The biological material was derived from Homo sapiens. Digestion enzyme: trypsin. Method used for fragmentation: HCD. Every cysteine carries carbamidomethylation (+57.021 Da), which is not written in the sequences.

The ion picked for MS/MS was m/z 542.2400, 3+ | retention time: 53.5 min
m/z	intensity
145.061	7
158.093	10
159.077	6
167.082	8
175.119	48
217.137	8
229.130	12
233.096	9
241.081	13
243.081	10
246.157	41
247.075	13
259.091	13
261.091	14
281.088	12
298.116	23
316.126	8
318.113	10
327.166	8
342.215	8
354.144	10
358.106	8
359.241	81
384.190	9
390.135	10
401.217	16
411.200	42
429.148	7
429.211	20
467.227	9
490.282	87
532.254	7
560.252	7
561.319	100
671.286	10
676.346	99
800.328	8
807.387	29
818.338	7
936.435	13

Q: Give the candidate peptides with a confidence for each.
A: SGGGGLMEEMN[+0.9840]AMLAR
Match confidence: 0.90

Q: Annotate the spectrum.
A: 145.061 -> b2+; 158.093 -> y1-NH3+; 175.119 -> y1+; 229.130 -> y2-NH3+; 233.096 -> internal-ME-CO; 241.081 -> internal-EE-H2O; 243.081 -> internal-ME-H2O; 246.157 -> y2+; 247.075 -> internal-MN[+0.9840]; 259.091 -> internal-EE; 261.091 -> internal-ME; 298.116 -> b5-H2O+; 316.126 -> b5+; 318.113 -> internal-MN[+0.9840]A; 342.215 -> y3-NH3+; 359.241 -> y3+; 390.135 -> internal-MEE; 401.217 -> a6+; 411.200 -> b6-H2O+; 429.211 -> b6+; 490.282 -> y4+; 532.254 -> a7+; 560.252 -> b7+; 561.319 -> y5+; 671.286 -> b8-H2O+; 676.346 -> y6+; 800.328 -> b9-H2O+; 807.387 -> y7+; 818.338 -> b9+; 936.435 -> y8+

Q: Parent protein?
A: Vasodilator-stimulated phosphoprotein (VASP, P50552), residues 258 to 273.

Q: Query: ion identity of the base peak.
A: The peak at m/z 561.319 is y5+: the last 5 residues (AMLAR), charge 1+.

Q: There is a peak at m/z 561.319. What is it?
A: Identity of m/z 561.319: y5+ - the last 5 residues (AMLAR), charge 1+.